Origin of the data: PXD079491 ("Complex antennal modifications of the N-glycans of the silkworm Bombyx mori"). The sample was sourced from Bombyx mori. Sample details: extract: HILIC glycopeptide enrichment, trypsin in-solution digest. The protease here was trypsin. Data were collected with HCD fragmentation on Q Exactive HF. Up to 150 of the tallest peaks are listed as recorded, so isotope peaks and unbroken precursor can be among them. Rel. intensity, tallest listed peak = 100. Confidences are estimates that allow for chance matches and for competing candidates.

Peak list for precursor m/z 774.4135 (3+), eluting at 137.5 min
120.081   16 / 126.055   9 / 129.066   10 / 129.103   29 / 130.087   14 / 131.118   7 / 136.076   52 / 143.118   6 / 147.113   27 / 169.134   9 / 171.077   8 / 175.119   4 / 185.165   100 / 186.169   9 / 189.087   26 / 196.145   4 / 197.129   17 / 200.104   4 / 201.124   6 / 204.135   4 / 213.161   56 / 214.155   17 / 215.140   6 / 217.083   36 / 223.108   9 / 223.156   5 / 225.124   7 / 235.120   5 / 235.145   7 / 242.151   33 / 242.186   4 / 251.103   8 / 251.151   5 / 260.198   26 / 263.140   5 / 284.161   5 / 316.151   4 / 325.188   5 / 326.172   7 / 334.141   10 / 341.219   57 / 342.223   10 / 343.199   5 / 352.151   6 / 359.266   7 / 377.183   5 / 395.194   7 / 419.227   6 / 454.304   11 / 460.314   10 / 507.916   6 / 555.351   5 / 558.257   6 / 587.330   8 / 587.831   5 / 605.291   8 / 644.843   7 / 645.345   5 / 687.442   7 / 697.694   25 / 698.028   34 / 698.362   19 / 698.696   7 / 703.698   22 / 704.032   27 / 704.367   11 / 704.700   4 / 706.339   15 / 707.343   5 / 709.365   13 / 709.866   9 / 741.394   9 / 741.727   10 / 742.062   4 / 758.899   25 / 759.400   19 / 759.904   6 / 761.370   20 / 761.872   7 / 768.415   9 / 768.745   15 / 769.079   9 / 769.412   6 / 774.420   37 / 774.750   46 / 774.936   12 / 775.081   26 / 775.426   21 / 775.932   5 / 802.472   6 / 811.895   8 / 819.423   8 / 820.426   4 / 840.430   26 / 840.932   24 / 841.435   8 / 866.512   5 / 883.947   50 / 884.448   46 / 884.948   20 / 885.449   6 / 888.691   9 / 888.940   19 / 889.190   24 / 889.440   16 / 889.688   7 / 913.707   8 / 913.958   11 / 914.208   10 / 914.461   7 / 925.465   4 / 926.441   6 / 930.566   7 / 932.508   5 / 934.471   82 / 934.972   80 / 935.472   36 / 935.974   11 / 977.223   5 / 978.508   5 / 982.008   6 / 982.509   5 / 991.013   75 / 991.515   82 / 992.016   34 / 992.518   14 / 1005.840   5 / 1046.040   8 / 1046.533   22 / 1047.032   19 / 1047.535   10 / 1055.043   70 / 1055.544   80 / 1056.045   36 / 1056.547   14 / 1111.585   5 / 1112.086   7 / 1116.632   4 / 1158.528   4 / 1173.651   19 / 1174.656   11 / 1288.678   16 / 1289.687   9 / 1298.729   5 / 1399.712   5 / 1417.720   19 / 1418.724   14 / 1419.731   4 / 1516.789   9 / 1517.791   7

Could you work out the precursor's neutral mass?
That works out to 2320.219 Da: (m/z − 1.00728) × 3.

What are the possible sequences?
VLQLTSYVEDGGEKDNITVLK
Estimated confidence: very strong
Also possible: none close

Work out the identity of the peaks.
129.10 y1-H2O+; 130.09 y1-NH3+; 136.08 Imm-Y; 147.11 y1+; 171.08 internal-TS-H2O; 185.17 a2+; 186.17 a2+ isotope; 189.09 internal-TS; 197.13 internal-LT-H2O; 201.12 internal-TV; 213.16 b2+; 214.16 internal-LQ-CO; 215.14 internal-LT; 223.11 internal-SY-CO; 235.15 internal-YV-CO; 242.15 internal-LQ; 242.19 y2-H2O+; 251.10 internal-SY; 260.20 y2+; 263.14 internal-YV; 325.19 internal-QLT-H2O; 334.14 internal-TSY-H2O; 341.22 b3+; 342.22 b3+ isotope; 343.20 internal-QLT; 352.15 internal-TSY; 359.27 y3+; 454.30 b4+; 460.31 y4+; 555.35 b5+; 587.33 y11++; 587.83 y11++ isotope; 644.84 y12++; 645.35 y12++ isotope; 687.44 y6+; 703.70 y19+++; 704.03 y19+++ isotope; 704.37 y19+++ 2nd isotope; 704.70 y19+++ 3rd isotope; 709.37 y13++; 709.87 y13++ isotope; 741.39 y20+++; 741.73 y20+++ isotope; 742.06 y20+++ 2nd isotope; 758.90 y14++; 759.40 y14++ isotope; 759.90 y14++ 2nd isotope; 768.42 p-H2O+++; 768.75 p-NH3+++; 769.08 p-NH3+++ isotope; 769.41 p-NH3+++ 2nd isotope; 774.42 p+++; 774.75 p+++ isotope; 775.08 p+++ 2nd isotope; 802.47 y7+; 840.43 y15++; 840.93 y15++ isotope; 841.44 y15++ 2nd isotope; 883.95 y16++; 884.45 y16++ isotope; 884.95 y16++ 2nd isotope; 885.45 y16++ 3rd isotope; 925.47 y17-H2O++; 930.57 y8+; 934.47 y17++; 934.97 y17++ isotope; 935.47 y17++ 2nd isotope; 935.97 y17++ 3rd isotope; 982.01 y18-H2O++; 982.51 y18-H2O++ isotope; 991.01 y18++; 991.52 y18++ isotope; 992.02 y18++ 2nd isotope; 992.52 y18++ 3rd isotope; 1046.04 y19-H2O++; 1046.53 y19-NH3++; 1047.03 y19-NH3++ isotope; 1047.54 y19-NH3++ 2nd isotope; 1055.04 y19++; 1055.54 y19++ isotope; 1056.05 y19++ 2nd isotope; 1056.55 y19++ 3rd isotope; 1111.59 y20++; 1112.09 y20++ isotope; 1116.63 y10+; 1173.65 y11+; 1174.66 y11+ isotope; 1288.68 y12+; 1289.69 y12+ isotope; 1399.71 y13-H2O+; 1417.72 y13+; 1418.72 y13+ isotope; 1419.73 y13+ 2nd isotope; 1516.79 y14+; 1517.79 y14+ isotope